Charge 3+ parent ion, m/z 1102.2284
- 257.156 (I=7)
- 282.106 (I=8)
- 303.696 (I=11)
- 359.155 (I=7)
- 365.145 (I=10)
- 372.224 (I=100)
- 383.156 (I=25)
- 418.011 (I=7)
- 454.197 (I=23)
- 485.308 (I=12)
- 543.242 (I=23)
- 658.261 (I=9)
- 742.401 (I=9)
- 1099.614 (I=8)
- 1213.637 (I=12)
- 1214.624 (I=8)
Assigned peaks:
- 372.22: y3 +PQK
- 485.31: y4 +I
- 742.40: y6 +QE
- 1213.64: y11
- 543.24: b6
- 658.26: b7 +D
- 282.11: b3-H2O
- 383.16: b4-H2O
- 454.20: b5-H2O
- 359.16: int. TAAD
ID: DPSTAADVFSLPHDQLGQLVDSGVIQEIPQK - 60%; or none of these - 40%
Neutral mass: 3303.663 Da

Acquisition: The sample was obtained from Streptococcus mutans serotype C. Sample details: material: cytoplasmic membrane; medium: Terleckyj defined medium; genotype: sfp deletion. The proteins were cleaved with trypsin. Spectra from Q Exactive HF.